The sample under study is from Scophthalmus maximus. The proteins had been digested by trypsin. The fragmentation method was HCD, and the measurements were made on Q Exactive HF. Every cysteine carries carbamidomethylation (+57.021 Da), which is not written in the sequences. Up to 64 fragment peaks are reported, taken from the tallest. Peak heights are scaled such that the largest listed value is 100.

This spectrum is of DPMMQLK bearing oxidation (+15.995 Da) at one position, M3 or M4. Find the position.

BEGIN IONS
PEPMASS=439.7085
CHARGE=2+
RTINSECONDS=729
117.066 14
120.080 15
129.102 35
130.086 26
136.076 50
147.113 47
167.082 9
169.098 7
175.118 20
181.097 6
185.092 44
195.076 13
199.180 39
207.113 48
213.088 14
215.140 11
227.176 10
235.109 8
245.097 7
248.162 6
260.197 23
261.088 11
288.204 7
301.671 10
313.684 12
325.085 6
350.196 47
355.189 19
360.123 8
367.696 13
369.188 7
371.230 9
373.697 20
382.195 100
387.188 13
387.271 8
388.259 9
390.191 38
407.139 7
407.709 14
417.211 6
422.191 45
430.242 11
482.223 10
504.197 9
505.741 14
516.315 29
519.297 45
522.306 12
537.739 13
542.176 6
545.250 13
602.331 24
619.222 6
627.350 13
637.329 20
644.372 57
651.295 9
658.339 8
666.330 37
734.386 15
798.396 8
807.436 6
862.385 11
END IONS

Ion(s) b3 at 360.123 and y4 at 519.297: match for M3, no match for M4. Result: site M3, DPM[+15.9949]MQLK.

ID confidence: 99%
Peak identities: 129.10: y1-H2O, 130.09: y1-NH3, 147.11: y1, 185.09: a2, 195.08: b2-H2O, 213.09: b2, 260.20: y2, 350.20: y6-CH4SO²⁺, 360.12: b3, 371.23: y3-NH3, 382.20: y6²⁺, 388.26: y3, 407.14: int M[+15.9949]MQ, 407.71: precursor-CH4SO²⁺, 504.20: int PM[+15.9949]MQ, 519.30: y4, 602.33: y5-CH4SO, 619.22: b5, 666.33: y5